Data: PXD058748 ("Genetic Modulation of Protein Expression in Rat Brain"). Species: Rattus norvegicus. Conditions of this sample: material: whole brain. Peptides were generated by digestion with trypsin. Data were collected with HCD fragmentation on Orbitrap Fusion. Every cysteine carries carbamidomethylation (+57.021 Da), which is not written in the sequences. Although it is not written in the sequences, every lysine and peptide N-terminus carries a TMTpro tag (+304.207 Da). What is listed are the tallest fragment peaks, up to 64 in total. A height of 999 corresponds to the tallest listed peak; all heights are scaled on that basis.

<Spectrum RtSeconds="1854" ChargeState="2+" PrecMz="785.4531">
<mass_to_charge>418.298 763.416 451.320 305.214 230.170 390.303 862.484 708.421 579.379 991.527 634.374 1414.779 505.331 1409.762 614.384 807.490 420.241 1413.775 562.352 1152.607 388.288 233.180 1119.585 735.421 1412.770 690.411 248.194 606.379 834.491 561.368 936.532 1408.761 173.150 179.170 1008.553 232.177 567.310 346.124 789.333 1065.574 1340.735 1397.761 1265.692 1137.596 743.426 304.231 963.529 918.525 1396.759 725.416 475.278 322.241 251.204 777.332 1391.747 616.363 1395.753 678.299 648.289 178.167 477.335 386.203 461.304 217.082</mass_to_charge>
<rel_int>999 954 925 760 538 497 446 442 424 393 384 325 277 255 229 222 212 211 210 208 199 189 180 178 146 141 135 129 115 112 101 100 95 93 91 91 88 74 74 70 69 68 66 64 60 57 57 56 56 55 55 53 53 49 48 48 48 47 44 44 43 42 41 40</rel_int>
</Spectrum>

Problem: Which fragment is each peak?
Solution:
- 451.320: y1 +K
- 579.379: y2 +Q
- 708.421: y3 +E
- 807.490: y4 +V
- 936.532: y5 +E
- 1065.574: y6 +E
- 1152.607: y7 +S
- 418.298: b1 +L
- 505.331: b2 +S
- 634.374: b3 +E
- 763.416: b4 +E
- 862.484: b5 +V
- 991.527: b6 +E
- 1119.585: b7 +Q
- 561.368: y2-H2O
- 562.352: y2-NH3
- 690.411: y3-H2O
- 918.525: y5-H2O
- 616.363: b3-H2O
- 390.303: a1
- 477.335: a2
- 606.379: a3
- 735.421: a4
- 834.491: a5
- 963.529: a6
- 217.082: int. SE
- 346.124: int. SEE
- 305.214: intact tag

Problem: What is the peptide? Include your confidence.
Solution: LSEEVEQK, 99%